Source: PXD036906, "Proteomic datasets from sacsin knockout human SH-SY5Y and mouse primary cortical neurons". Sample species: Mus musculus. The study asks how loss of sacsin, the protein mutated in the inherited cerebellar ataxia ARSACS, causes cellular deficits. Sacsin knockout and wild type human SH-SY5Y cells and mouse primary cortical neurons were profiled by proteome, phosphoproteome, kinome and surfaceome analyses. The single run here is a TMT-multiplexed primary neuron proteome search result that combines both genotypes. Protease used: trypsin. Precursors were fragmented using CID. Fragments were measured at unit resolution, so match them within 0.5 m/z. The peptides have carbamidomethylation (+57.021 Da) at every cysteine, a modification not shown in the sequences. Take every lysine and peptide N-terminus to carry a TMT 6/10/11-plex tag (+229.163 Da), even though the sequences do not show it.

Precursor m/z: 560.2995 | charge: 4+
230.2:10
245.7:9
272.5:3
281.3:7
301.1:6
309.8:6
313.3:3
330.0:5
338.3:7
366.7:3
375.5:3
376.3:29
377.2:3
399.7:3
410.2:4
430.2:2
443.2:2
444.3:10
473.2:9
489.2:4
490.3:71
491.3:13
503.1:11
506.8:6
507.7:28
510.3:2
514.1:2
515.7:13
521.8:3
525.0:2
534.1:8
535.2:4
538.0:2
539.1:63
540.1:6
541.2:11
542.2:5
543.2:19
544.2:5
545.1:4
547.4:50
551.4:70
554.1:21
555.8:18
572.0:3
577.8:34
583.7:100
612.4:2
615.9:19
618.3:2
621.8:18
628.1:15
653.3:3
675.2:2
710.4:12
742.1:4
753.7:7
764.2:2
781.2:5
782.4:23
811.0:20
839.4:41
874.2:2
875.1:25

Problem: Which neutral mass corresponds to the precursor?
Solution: First m/z − 1.00728, then × 4: 2237.169 Da.

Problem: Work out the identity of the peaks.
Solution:
| m/z | ion |
|---|---|
| 376.3 | y1 +K |
| 490.3 | y2 +N |
| 245.7 | y2^2 |
| 618.3 | y4 +GA |
| 301.1 | b1 +A |
| 430.2 | b2 +E |
| 710.4 | b9^2 |
| 782.4 | b11^2 +SG |
| 811.0 | b12^2 +G |
| 839.4 | b13^2 +G |
| 875.1 | b14^2 +A |
| 473.2 | y2-NH3 |
| 555.8 | precursor-H2O^4 |
| 377.2 | y1 isotope |
| 491.3 | y2 isotope |

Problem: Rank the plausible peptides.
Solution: AESSCKPSNSGGGANK (99%)

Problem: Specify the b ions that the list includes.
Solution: b1, b2, b9, b11, b12, b13 and b14.

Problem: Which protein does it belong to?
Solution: G protein-regulated inducer of neurite outgrowth 3 (Gprin3, Q8BWS5), residues 494 to 509.

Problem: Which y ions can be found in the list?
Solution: y1, y2 and y4.

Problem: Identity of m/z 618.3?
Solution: The peak at m/z 618.3 is y4: the last 4 residues (GANK), charge 1+.